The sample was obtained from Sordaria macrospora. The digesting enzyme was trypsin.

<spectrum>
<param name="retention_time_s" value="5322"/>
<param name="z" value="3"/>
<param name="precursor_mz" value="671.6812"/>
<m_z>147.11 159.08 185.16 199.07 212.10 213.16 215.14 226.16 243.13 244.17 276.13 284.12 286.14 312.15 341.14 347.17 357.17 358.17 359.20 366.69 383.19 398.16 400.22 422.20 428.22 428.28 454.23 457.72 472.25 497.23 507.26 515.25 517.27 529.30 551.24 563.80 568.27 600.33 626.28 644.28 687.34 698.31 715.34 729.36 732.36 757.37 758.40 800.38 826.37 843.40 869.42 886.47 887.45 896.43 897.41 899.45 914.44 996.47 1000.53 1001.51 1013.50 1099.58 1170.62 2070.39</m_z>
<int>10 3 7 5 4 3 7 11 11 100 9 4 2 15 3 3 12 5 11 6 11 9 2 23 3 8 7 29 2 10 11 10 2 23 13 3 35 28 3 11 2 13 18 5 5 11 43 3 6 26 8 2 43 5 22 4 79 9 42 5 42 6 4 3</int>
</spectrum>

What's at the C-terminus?
The residue is lysine (K).

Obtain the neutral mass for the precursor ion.
2012.022 Da, where the mass equals 3 times (m/z − 1.00728).

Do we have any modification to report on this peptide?
No, nothing to report.

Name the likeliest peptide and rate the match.
NPGEVAFQAVIESAAGLDPK, highly likely, 95%

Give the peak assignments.
147.11	y1 +K
244.17	y2 +P
359.20	y3 +D
529.30	y5 +GL
600.33	y6 +A
758.40	y8 +SA
887.45	y9 +E
1000.53	y10 +I
212.10	b2 +NP
398.16	b4 +GE
497.23	b5 +V
568.27	b6 +A
715.34	b7 +F
843.40	b8 +Q
914.44	b9 +A
1013.50	b10 +V
226.16	y2-H2O
551.24	b6-NH3
698.31	b7-NH3
826.37	b8-NH3
896.43	b9-H2O
897.41	b9-NH3
996.47	b10-NH3
687.34	a7
159.08	internal SA
185.16	internal VI-CO
213.16	internal VI
215.14	internal IE-CO
243.13	internal IE
276.13	internal FQ
284.12	internal PGE
286.14	internal GEV
347.17	internal AFQ
357.17	internal GEVA
383.19	internal PGEV
454.23	internal PGEVA

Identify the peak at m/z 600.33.
m/z 600.33 is identified as y6, representing the last 6 residues (AGLDPK), charge 1+.

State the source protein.
Hsp90 chaperone protein kinase-targeting subunit (SMACR_01906, A0A8S8ZTC9), residues 84 to 103.

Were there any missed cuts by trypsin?
None were missed.